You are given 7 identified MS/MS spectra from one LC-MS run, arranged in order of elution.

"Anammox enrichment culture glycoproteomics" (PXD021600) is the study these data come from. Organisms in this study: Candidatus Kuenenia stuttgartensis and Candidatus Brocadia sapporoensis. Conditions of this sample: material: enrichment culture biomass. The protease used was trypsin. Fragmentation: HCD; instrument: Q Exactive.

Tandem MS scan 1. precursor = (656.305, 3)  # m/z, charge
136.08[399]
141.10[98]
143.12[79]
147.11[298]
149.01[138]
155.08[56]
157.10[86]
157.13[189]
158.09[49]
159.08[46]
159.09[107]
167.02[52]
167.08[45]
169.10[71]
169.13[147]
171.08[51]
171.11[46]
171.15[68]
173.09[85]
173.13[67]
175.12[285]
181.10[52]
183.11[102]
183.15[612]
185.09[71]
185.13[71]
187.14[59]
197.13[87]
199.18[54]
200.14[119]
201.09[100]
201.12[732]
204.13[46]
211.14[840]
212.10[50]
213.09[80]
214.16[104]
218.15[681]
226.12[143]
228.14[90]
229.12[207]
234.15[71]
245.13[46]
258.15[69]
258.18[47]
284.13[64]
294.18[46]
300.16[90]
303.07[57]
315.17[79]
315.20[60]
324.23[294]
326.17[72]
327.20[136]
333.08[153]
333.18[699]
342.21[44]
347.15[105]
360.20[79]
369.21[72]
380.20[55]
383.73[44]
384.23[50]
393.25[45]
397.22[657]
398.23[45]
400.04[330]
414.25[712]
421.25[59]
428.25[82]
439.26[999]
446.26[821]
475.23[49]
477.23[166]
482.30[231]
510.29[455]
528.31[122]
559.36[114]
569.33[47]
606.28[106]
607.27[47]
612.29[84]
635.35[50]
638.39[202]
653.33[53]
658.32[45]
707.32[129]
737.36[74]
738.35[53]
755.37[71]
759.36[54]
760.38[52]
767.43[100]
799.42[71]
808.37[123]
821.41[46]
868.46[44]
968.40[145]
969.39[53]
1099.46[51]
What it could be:
#1 GSGNQTPIIMC(cam)TTEGSDAK (confident, 99%)
Modified residues: carbamidomethylation on C11
Theoretical neutral mass: 1965.8772 Da
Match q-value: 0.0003
Order not shown by the fragments: G1-I8, G15-S16
Annotation: 147.11 y1, 218.15 y2, 333.18 y3, 477.23 y5, 606.28 y6, 707.32 y7, 808.37 y8, 968.40 y9, 1099.46 y10, 755.37 b8, 868.46 b9, 200.14 y2-H2O, 201.12 y2-NH3, 315.17 y3-H2O, 737.36 b8-H2O, 738.35 b8-NH3, 324.23 internal-PII

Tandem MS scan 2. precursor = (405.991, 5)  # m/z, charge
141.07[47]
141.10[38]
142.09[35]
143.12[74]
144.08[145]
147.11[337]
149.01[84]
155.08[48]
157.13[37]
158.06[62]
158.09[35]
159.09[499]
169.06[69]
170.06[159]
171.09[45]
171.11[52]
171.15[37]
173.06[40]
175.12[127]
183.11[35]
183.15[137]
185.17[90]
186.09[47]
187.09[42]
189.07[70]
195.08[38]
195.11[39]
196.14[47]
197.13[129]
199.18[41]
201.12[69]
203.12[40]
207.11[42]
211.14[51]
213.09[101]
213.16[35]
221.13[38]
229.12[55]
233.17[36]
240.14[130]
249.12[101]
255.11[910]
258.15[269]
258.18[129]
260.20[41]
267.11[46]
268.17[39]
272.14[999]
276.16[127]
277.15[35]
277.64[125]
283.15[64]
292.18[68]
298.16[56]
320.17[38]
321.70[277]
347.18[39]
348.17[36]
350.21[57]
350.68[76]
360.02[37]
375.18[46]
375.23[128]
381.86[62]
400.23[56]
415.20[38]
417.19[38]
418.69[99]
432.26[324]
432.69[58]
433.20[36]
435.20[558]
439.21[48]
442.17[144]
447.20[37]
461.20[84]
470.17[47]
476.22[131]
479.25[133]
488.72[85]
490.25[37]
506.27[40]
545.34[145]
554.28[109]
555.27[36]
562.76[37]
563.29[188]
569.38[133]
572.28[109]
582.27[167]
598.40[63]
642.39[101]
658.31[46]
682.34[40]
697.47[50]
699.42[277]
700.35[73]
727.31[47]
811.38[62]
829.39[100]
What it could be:
#1 DRYFEGDWKEHGMVEK (confident, 99%)
Modified residues: none
Theoretical neutral mass: 2024.9051 Da
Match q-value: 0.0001
Order not shown by the fragments: D1-R2, G6-D7
Annotation: 147.11 y1, 276.16 y2, 375.23 y3, 506.27 y4, 563.29 y5, 700.35 y6, 350.68 y6++, 829.39 y7, 415.20 y7++, 479.25 y8++, 572.28 y9++, 381.86 y9+++, 658.31 y11++, 439.21 y11+++, 272.14 b2, 435.20 b3, 582.27 b4, 258.15 y2-H2O, 682.34 y6-H2O, 811.38 y7-H2O, 255.11 b2-NH3, 417.19 b3-H2O, 554.28 a4, 173.06 internal-GD, 189.07 internal-GM, 201.12 internal-VE-CO, 229.12 internal-VE, 267.11 internal-EH, 292.18 internal-RY-CO, 320.17 internal-RY, 159.09 immonium W
Likely co-fragmented peptide: IGPLSLGR, 2+, precursor 406.75. Ions: 171.11 b2, 175.12 y1, 268.17 b3, 432.26 y4, 545.34 y5, 642.39 y6, 699.42 y7

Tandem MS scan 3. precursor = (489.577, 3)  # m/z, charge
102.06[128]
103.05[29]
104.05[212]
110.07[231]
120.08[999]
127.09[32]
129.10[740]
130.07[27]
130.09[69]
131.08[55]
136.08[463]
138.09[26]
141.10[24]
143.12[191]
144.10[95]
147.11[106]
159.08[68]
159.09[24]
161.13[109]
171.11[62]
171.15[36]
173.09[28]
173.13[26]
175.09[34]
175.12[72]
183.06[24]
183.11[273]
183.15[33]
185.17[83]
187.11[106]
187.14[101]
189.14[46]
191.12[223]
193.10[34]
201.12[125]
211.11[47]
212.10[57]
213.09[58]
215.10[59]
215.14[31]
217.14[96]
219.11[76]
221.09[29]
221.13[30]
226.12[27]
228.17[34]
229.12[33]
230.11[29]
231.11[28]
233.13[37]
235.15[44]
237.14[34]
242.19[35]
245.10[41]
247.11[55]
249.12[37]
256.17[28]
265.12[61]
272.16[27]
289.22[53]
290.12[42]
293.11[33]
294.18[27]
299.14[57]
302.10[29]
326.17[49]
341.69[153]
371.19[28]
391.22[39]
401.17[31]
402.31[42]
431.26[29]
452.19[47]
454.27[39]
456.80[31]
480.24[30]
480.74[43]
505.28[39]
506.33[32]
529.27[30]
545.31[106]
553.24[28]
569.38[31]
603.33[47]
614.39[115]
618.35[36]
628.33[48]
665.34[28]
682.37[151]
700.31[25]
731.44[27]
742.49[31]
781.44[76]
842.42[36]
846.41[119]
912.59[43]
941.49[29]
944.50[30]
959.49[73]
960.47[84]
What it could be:
#1 FASAMIGADHATFK (probable, 90%)
Modified residues: none
Theoretical neutral mass: 1465.7024 Da
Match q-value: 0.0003
Order not shown by the fragments: F1-A2, S3-I6, G7-D9, H10-T12
Annotation: 147.11 y1, 294.18 y2, 603.33 y5, 846.41 y8, 219.11 b2, 129.10 y1-H2O, 130.09 y1-NH3, 941.49 y9-H2O, 191.12 a2, 212.10 internal-ASA-H2O, 230.11 internal-ASA, 290.12 internal-SAM, 104.05 immonium M, 110.07 immonium H, 120.08 immonium F

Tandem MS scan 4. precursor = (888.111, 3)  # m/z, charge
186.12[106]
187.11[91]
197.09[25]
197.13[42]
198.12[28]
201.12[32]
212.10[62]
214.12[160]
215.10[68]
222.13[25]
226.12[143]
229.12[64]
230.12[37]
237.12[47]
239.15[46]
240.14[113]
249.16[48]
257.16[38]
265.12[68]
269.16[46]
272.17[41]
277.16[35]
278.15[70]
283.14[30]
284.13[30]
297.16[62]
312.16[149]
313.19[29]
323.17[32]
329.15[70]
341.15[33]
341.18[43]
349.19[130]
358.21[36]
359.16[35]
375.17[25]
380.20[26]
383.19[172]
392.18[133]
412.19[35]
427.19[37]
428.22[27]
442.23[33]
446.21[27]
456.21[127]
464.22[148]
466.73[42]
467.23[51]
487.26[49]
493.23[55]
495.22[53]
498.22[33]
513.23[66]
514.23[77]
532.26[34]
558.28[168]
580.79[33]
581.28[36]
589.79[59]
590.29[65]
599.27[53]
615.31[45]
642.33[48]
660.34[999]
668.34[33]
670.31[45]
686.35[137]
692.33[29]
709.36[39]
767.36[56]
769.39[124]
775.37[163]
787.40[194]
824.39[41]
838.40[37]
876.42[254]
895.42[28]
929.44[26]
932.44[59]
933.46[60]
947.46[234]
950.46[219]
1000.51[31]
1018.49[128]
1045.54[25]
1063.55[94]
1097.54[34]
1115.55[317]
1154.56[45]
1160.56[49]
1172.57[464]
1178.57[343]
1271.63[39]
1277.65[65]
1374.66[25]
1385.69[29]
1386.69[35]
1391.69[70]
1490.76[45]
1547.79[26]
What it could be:
#1 KQTEAGATYLDVNVGPAATDPVDAMK (confident, 99%)
Modified residues: none
Theoretical neutral mass: 2661.2956 Da
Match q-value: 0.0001
Order not shown by the fragments: K1-Q2, A5-G6, P21-V22, M25-K26
Annotation: 278.15 y2, 349.19 y3, 464.22 y4, 660.34 y6, 775.37 y7, 876.42 y8, 947.46 y9, 1018.49 y10, 1115.55 y11, 1172.57 y12, 1271.63 y13, 1385.69 y14, 257.16 b2, 358.21 b3, 487.26 b4, 615.31 b6, 686.35 b7, 787.40 b8, 950.46 b9, 1063.55 b10, 1178.57 b11, 589.79 b11++, 1277.65 b12, 1391.69 b13, 1490.76 b14, 1547.79 b15, 446.21 y4-H2O, 642.33 y6-H2O, 929.44 y9-H2O, 1097.54 y11-H2O, 1154.56 y12-H2O, 239.15 b2-H2O, 240.14 b2-NH3, 341.18 b3-NH3, 668.34 b7-H2O, 769.39 b8-H2O, 932.44 b9-H2O, 466.73 b9-H2O++, 1045.54 b10-H2O, 1160.56 b11-H2O, 580.79 b11-H2O++, 581.28 b11-NH3++, 1374.66 b13-NH3, 186.12 internal-VN-CO, 187.11 internal-DV-CO, 197.13 internal-PV, 201.12 internal-LD-CO, 212.10 internal-QT-H2O, 214.12 internal-VN, 215.10 internal-DV, 226.12 internal-GPA, 229.12 internal-LD, 230.12 internal-QT, 237.12 internal-TY-CO, 249.16 internal-YL-CO, 265.12 internal-TY, 277.16 internal-YL, 297.16 internal-GPAA, 312.16 internal-DPV, 313.19 internal-VNV, 329.15 internal-DVN, 341.15 internal-QTE-H2O, 359.16 internal-QTE, 383.19 internal-PVDA, 392.18 internal-YLD, 427.19 internal-DPVD, 428.22 internal-DVNV, 442.23 internal-LDVN, 456.21 internal-PAATD, 493.23 internal-TYLD, 514.23 internal-PVDAM, 590.29 b11++ isotope, 1386.69 y14 isotope

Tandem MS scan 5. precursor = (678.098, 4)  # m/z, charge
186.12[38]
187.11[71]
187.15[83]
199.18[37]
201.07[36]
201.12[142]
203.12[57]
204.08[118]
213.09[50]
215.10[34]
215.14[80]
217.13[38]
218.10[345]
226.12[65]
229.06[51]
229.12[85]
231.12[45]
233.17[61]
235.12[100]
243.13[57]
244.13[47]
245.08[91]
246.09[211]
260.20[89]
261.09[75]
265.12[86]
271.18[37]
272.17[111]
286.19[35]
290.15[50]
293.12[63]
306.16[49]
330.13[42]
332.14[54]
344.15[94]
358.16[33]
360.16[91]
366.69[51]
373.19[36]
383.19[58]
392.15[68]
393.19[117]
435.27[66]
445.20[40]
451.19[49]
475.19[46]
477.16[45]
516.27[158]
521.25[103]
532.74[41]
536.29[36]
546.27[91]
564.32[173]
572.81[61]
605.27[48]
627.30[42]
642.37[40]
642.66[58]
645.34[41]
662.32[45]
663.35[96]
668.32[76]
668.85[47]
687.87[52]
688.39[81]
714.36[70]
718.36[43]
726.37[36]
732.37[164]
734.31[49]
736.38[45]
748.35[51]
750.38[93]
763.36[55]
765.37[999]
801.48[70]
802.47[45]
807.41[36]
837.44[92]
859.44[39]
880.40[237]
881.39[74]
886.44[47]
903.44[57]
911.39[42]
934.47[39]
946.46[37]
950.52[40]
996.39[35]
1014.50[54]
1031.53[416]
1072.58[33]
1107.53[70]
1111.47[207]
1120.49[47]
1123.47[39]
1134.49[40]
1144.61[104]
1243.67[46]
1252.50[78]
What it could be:
#1 HPDTIVSIEDVEMVLPYERNPQK (confident, 99%)
Modified residues: none
Theoretical neutral mass: 2708.3480 Da
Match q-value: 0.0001
Order not shown by the fragments: H1-P2, D3-T4, I5-V6, I8-E9, V11-E12, Y17-E18, R19-K23
Annotation: 642.37 y5, 934.47 y7, 1031.53 y8, 516.27 y8++, 1144.61 y9, 572.81 y9++, 1243.67 y10, 687.87 y11++, 859.44 y14++, 235.12 b2, 451.19 b4, 663.35 b6, 750.38 b7, 1107.53 b10, 668.32 b12++, 1014.50 y8-NH3, 332.14 b3-H2O, 546.27 b5-H2O, 645.34 b6-H2O, 732.37 b7-H2O, 366.69 b7-H2O++, 344.15 internal-EDV, 358.16 internal-IED, 360.16 internal-VEM, 445.20 internal-SIED, 475.19 internal-DVEM

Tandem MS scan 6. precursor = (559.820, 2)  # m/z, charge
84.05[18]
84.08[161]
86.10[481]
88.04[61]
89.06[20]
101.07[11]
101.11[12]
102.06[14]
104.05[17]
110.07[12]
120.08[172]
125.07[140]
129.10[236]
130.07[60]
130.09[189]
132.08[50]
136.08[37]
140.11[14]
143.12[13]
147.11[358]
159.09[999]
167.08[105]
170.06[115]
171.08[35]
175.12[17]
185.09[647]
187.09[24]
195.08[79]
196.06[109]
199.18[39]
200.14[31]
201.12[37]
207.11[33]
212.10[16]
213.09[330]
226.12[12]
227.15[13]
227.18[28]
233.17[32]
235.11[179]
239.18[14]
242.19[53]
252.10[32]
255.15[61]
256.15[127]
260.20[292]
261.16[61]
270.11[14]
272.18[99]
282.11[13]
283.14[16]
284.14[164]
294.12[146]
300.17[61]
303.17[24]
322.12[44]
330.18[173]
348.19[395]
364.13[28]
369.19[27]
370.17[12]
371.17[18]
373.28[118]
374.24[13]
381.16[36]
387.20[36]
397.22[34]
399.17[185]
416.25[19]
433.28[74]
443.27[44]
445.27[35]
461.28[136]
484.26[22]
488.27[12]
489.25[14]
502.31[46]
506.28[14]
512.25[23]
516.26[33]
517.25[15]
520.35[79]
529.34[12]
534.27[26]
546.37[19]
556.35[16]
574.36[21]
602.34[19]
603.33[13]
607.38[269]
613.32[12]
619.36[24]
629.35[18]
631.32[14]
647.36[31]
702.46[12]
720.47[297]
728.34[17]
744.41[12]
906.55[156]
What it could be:
#1 DPWLSFLLK (confident, 99%)
Modified residues: none
Theoretical neutral mass: 1117.6172 Da
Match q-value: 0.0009
Order not shown by the fragments: none
Annotation: 147.11 y1, 260.20 y2, 373.28 y3, 520.35 y4, 607.38 y5, 720.47 y6, 906.55 y7, 502.31 y8++, 213.09 b2, 399.17 b3, 512.25 b4, 129.10 y1-H2O, 130.09 y1-NH3, 242.19 y2-H2O, 702.46 y6-H2O, 445.27 y7-NH3++, 195.08 b2-H2O, 381.16 b3-H2O, 728.34 b6-H2O, 88.04 a1, 185.09 a2, 371.17 a3, 484.26 a4, 199.18 internal-LL-CO, 201.12 internal-LS, 207.11 internal-SF-CO, 227.18 internal-LL, 233.17 internal-FL-CO, 235.11 internal-SF, 256.15 internal-PW-CO, 261.16 internal-FL, 272.18 internal-WL-CO, 284.14 internal-PW, 300.17 internal-WL, 330.18 internal-LSF-H2O, 348.19 internal-LSF, 369.19 internal-WLS-H2O, 374.24 internal-FLL, 387.20 internal-WLS, 397.22 internal-PWL, 461.28 internal-LSFL, 534.27 internal-WLSF, 631.32 internal-PWLSF, 744.41 internal-PWLSFL, 84.08 immonium K-NH3, 86.10 immonium L/I, 101.11 immonium K, 120.08 immonium F, 159.09 immonium W

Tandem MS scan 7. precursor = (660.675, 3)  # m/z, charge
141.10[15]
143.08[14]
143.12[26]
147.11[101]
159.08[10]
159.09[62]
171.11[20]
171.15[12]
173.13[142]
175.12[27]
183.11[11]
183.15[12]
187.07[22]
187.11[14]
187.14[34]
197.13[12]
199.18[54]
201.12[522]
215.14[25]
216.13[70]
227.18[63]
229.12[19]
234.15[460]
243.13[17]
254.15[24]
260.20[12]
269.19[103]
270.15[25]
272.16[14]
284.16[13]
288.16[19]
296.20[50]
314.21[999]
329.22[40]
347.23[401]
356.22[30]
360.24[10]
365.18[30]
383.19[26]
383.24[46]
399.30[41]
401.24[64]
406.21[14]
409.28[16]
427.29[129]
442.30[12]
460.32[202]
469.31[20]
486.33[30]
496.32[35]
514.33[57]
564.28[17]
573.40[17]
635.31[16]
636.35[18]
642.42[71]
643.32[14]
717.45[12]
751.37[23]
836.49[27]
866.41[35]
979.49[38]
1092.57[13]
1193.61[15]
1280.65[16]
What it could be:
#1 EGITLWSTIIDDFEKGR (probable, 90%)
Modified residues: none
Theoretical neutral mass: 1979.0000 Da
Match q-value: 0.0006
Order not shown by the fragments: E1-G2, I3-W6, F13-E14, K15-G16
Annotation: 175.12 y1, 360.24 y3, 636.35 y5, 751.37 y6, 866.41 y7, 979.49 y8, 1092.57 y9, 1193.61 y10, 1280.65 y11, 187.07 b2, 383.19 b4-H2O, 159.08 a2, 272.16 a3, 159.09 immonium W